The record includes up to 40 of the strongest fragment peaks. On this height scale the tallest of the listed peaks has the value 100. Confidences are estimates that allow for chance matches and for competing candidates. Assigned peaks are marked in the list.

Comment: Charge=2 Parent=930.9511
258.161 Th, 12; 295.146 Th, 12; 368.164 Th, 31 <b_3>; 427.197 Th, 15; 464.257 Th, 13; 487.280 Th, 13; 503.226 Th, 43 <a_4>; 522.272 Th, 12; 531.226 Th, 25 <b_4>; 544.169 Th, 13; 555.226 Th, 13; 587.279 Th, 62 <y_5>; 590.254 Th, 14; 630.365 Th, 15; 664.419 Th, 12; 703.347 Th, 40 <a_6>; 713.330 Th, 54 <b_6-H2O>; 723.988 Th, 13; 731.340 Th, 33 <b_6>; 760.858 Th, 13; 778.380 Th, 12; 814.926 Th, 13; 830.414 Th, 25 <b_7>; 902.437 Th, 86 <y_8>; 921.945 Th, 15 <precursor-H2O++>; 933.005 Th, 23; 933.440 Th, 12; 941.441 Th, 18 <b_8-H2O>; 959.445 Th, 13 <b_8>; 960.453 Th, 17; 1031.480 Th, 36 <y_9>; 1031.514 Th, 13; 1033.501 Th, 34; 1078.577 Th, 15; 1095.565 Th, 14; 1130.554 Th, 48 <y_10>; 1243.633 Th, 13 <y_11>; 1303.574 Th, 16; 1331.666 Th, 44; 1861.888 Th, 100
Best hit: FGYYSLVEPFAGGYYK
Confidence: highly likely
Modified residues: none
Calculated monoisotopic mass: 1859.8770 Da
Error: +5.7 ppm
Matched intensity: 53%
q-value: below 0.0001

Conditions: The sample comes from Flavobacterium johnsoniae. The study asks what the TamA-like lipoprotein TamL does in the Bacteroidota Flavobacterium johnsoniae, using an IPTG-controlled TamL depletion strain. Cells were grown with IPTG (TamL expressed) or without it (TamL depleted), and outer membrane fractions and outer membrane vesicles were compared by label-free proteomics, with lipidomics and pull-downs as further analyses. The protease here was trypsin. Mass spectrometer used: timsTOF Pro.